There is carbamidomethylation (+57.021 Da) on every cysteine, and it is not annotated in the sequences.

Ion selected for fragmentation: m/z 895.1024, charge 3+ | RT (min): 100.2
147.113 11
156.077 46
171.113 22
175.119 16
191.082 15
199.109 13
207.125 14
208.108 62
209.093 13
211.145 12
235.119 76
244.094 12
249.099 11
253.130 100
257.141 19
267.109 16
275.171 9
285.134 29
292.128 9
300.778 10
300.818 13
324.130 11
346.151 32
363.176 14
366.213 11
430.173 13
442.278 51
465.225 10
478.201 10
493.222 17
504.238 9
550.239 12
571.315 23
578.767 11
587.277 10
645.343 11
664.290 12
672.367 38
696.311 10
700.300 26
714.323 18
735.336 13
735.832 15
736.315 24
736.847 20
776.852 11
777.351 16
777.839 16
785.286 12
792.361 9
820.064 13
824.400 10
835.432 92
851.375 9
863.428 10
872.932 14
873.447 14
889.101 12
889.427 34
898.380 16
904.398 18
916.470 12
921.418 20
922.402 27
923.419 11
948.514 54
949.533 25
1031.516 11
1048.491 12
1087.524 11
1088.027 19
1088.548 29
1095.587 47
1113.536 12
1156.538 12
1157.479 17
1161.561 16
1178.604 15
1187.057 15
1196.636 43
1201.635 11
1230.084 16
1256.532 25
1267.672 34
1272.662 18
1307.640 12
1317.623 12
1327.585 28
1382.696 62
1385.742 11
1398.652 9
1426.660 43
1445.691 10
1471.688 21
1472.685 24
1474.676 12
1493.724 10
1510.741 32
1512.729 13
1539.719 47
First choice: QPHFGGEVSPHQDATFLYTEPLGR
Confidence: 99%
Mods: none | Bonds covered: 17 of 23 | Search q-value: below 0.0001 | Species: Rattus norvegicus
Identified fragments:
- int(LG), 171.113
- y1, 175.119
- int(PH-CO), 207.125
- b2-H2O, 208.108
- b2-NH3, 209.093
- int(PL), 211.145
- int(PH), 235.119
- int(QD), 244.094
- int(HF-CO), 257.141
- int(HF), 285.134
- b3-NH3, 346.151
- b3, 363.176
- y4, 442.278
- int(PHQD), 478.201
- b4-NH3, 493.222
- b5-NH3, 550.239
- y5, 571.315
- b11-NH3^2, 578.767
- b11^2, 587.277
- y6, 672.367
- b13-NH3^2, 700.300
- b14-H2O^2, 735.336
- b14-NH3^2, 735.832
- b7-NH3, 736.315
- y22^3, 820.064
- y14^2, 824.400
- y7, 835.432
- y15^2, 872.932
- precursor-H2O^3, 889.101
- precursor-NH3^3, 889.427
- y16^2, 916.470
- b9-H2O, 921.418
- b9-NH3, 922.402
- y8, 948.514
- b19-NH3^2, 1048.491
- y20^2, 1087.524
- y20^2 M+1, 1088.027
- y9, 1095.587
- b11-NH3, 1156.538
- y10-H2O, 1178.604
- y10, 1196.636
- y11, 1267.672
- y12, 1382.696
- y13-NH3, 1493.724
- y13, 1510.741

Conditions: Organism: Rattus norvegicus. Sample conditions: strain: Sprague-Dawley; material: liver; treatment: disulfiram; dose: 100 mg/kg body weight; medium: standard diet; time: 12 weeks. Proteins were subjected to digestion with trypsin. Instrument: Q Exactive; fragmentation: HCD.